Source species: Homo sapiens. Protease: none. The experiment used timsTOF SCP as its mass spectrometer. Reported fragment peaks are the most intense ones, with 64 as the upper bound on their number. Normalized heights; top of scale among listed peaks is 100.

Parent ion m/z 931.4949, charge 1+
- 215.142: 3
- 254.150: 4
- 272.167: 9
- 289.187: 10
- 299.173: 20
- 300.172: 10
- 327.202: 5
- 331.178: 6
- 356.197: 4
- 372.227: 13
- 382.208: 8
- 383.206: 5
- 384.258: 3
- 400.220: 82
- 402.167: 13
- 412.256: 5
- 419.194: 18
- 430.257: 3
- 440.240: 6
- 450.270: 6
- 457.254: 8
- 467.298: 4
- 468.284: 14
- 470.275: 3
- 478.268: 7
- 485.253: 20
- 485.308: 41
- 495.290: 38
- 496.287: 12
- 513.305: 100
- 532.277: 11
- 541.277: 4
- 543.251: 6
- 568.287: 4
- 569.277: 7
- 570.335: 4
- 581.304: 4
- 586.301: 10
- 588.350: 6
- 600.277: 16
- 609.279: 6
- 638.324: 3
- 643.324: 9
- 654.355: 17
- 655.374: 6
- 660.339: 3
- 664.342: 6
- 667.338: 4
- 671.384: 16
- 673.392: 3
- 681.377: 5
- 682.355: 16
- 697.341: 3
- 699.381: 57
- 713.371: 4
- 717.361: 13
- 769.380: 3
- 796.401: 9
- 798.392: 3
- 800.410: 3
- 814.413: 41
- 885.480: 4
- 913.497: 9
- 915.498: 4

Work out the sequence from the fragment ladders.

Precursor neutral mass is 930.488 Da (m/z 931.4949, charge state 1+).

From the C-terminus, the y series, with water plus one proton (19.018) as its origin:
y ion 419.194: +400.176 = a stretch of undetermined residues
y ion 532.277: +113.083 = L/I
y ion 660.339: +128.062 = Q
y ion 717.361: +57.022 = G
Whole peptide (MH+) minus the last y ion: 214.13 = maybe L/I + T; order not shown

Take a proton (1.007) as the start and read the b series from the N-terminus:
b2 215.142: +214.135 = maybe L/I + T; order not shown
b4 400.220: +185.078 = maybe A + N, or G + Q; order not shown
b5 513.305: +113.085 = L/I
b6 699.381: +186.076 = W
b7 814.413: +115.032 = D
Whole peptide (MH+, less water) minus the last b ion: 99.07 = V

So far the sequence reads {214.135}GQLWDV, with masses in place of the unread parts. L stands for leucine or isoleucine, which have the same mass.

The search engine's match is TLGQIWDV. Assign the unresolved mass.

TL accounts for the 214.135 gap (calc. 214.132).
Peptide mass: 930.481 Da (calculated).

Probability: 99%
Assignments:
215.142 b2
299.173 int LGQ
300.172 int IW
372.227 a4
382.208 b4-H2O
400.220 b4
412.256 int LGQI
419.194 y3
485.253 int GQIW
485.308 a5
495.290 b5-H2O
496.287 b5-H2O 13C
513.305 b5
532.277 y4
543.251 int QIWD
660.339 y5
671.384 a6
681.377 b6-H2O
682.355 b6-NH3
699.381 b6
717.361 y6
796.401 b7-H2O
814.413 b7